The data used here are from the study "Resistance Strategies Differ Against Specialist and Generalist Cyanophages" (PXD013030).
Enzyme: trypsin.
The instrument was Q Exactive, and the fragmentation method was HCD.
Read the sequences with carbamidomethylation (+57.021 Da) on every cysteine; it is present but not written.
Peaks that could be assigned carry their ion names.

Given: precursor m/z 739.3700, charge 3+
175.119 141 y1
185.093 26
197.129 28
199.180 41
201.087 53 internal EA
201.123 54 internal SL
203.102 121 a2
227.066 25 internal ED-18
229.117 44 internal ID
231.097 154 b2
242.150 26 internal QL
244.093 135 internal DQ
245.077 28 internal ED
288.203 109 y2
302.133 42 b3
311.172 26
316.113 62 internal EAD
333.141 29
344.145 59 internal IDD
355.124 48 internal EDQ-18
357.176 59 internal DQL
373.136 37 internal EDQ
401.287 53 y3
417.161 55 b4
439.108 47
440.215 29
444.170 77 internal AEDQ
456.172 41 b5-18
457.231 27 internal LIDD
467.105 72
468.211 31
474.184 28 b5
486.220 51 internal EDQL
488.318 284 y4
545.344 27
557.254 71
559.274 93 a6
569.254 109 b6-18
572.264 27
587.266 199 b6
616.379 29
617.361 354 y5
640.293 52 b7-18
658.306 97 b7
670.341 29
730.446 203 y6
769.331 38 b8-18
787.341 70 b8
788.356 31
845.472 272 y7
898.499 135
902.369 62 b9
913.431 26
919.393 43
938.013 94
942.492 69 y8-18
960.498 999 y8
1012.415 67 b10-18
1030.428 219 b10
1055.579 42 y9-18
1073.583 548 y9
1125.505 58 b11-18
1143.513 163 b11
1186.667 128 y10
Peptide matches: {"TEADGIAEDQLIDDLESLLR": "very strong, 99%"}
Molecular formula: C93H154N24O38
Theoretical neutral mass: 2215.0856 Da
Precursor error: +1.2 ppm
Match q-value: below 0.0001
Precursor neutral mass: 2215.088 Da
Residues whose order the peaks leave open: T1-E2